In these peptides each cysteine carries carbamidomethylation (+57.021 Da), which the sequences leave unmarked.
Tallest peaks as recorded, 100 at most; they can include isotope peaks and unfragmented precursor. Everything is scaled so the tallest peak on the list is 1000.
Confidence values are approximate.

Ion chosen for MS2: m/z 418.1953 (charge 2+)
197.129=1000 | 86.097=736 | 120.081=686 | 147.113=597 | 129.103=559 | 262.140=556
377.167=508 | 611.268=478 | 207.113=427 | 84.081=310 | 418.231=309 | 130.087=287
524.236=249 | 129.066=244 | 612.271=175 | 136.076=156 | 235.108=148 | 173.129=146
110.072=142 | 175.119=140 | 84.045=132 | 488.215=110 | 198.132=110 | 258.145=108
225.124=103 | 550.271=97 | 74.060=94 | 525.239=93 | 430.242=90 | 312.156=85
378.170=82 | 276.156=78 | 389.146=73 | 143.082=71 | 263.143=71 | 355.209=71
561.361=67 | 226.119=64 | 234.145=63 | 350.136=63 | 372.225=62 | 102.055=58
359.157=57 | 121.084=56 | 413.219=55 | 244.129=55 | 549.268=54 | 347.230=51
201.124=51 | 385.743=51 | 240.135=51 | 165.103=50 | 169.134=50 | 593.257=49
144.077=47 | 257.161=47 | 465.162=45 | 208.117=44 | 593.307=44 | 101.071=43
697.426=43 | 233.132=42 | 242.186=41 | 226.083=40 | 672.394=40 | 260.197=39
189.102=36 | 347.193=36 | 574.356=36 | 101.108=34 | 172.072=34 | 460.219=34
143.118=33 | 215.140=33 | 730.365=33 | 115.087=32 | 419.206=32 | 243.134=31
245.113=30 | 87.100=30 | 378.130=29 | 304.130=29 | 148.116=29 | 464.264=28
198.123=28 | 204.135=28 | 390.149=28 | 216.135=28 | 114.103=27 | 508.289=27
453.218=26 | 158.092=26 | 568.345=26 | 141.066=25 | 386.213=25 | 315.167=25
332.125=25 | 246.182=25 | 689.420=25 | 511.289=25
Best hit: (pyro)-EISFDDK 0.99
Calculated mass: 834.3759 Da
Error: +0.1 ppm
Matched intensity: 69%
Peak identities: 147.11 -> y1, 262.14 -> y2, 377.17 -> y3, 524.24 -> y4, 611.27 -> y5, 225.12 -> b2, 312.16 -> b3, 129.10 -> y1-H2O, 130.09 -> y1-NH3, 244.13 -> y2-H2O, 245.11 -> y2-NH3, 359.16 -> y3-H2O, 593.26 -> y5-H2O, 207.11 -> b2-H2O, 84.05 -> a1, 197.13 -> a2, 173.13 -> internal-IS-CO, 201.12 -> internal-IS, 235.11 -> internal-SF, 332.13 -> internal-SFD-H2O, 350.14 -> internal-SFD, 378.13 -> internal-FDD, 465.16 -> internal-SFDD, 84.08 -> Imm-K-NH3, 86.10 -> Imm-L/I, 101.11 -> Imm-K, 102.06 -> Imm-E, 120.08 -> Imm-F, 87.10 -> Imm-L/I isotope, 121.08 -> Imm-F isotope, 148.12 -> y1 isotope, 198.13 -> a2 isotope, 208.12 -> b2-H2O isotope, 263.14 -> y2 isotope, 378.17 -> y3 isotope, 525.24 -> y4 isotope, 612.27 -> y5 isotope

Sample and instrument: Organism: Borreliella burgdorferi. Recorded for this sample: run type: fraction series; strain: B31-5A4; extract: total proteome, high pH reversed-phase fractionation; fraction: fraction 5.